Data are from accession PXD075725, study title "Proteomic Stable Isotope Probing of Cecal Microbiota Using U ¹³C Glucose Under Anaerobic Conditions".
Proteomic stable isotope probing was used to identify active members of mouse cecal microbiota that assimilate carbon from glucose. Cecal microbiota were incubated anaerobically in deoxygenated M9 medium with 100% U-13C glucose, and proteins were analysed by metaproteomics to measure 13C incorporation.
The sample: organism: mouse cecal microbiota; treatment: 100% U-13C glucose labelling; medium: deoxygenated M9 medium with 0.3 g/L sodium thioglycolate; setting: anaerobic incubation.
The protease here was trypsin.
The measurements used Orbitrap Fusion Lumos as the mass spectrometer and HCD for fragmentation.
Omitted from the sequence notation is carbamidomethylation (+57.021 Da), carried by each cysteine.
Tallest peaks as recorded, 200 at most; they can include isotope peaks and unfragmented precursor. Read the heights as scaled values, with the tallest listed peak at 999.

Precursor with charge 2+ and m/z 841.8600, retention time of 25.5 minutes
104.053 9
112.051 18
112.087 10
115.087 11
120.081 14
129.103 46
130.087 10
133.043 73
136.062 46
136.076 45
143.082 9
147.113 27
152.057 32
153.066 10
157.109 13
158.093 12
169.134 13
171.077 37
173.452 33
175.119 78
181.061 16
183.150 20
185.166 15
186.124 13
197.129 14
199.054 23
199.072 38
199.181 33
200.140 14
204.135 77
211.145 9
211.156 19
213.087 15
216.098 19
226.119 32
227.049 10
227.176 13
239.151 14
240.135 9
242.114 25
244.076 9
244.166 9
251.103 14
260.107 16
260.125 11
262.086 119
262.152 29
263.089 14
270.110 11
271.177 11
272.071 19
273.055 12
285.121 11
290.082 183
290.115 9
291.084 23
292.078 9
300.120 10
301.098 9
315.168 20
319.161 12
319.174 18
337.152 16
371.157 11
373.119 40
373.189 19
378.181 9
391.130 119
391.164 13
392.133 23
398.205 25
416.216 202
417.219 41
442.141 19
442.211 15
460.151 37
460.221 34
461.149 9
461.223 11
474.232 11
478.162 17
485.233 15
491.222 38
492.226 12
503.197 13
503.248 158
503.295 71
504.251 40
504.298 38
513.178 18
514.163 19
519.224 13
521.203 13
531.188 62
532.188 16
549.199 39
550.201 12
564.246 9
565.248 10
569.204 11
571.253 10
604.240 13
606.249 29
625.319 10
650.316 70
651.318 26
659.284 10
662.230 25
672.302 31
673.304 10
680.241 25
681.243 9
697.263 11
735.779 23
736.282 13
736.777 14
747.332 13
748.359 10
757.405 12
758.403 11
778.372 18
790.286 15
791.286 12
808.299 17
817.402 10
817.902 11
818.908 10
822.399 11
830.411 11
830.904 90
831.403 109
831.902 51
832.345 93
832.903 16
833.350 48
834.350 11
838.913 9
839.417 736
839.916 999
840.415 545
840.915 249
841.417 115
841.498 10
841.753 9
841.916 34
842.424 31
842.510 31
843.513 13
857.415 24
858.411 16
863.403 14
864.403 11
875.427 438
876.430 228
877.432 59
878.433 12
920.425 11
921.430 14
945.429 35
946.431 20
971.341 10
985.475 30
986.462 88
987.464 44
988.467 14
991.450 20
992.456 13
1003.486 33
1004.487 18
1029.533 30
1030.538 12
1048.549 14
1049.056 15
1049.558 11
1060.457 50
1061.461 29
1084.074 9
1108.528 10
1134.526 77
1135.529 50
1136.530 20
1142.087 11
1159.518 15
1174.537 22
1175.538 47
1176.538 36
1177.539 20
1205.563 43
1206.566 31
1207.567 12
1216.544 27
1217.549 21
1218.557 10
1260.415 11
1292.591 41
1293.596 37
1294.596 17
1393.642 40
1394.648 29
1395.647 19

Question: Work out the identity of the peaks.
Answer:
104.053 → immonium M
120.081 → immonium F
129.103 → y1-18
130.087 → y1-17
133.043 → a1
147.113 → y1
186.124 → y2-18
204.135 → y2
242.114 → TSA-18 internal
260.125 → TSA internal
262.086 → a2
263.089 → a2 M+1
270.110 → PDG internal
272.071 → b2-18
290.082 → b2
291.084 → b2 M+1
300.120 → SPD internal
319.161 → y3
373.119 → b3-18
373.189 → PQF internal
391.130 → b3
391.164 → TSAM internal
392.133 → b3 M+1
398.205 → y4-18
416.216 → y4
417.219 → y4 M+1
460.151 → b4-18
460.221 → PQFS internal
461.223 → PQFS internal M+1
478.162 → b4
485.233 → y5-18
503.248 → y5
504.251 → y5 M+1
521.203 → a5
531.188 → b5-18
532.188 → b5-18 M+1
549.199 → b5
550.201 → b5 M+1
650.316 → y6
651.318 → y6 M+1
662.230 → b6-18
672.302 → PQFSPD internal
673.304 → PQFSPD internal M+1
680.241 → b6
681.243 → b6 M+1
778.372 → y7
790.286 → b7-18
791.286 → b7-18 M+1
808.299 → b7
857.415 → y8-18
858.411 → y8-18 M+1
875.427 → y8
876.430 → y8 M+1
877.432 → y8 M+2
878.433 → y8 M+3
985.475 → y9-18
986.462 → y9-17
987.464 → y9-17 M+1
988.467 → y9-17 M+2
1003.486 → y9
1004.487 → y9 M+1
1134.526 → y10
1135.529 → y10 M+1
1136.530 → y10 M+2
1205.563 → y11
1206.566 → y11 M+1
1207.567 → y11 M+2
1292.591 → y12
1293.596 → y12 M+1
1294.596 → y12 M+2
1393.642 → y13
1394.648 → y13 M+1
1395.647 → y13 M+2

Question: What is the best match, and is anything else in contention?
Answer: CETSAMQPQFSPDGK (prob. 99%)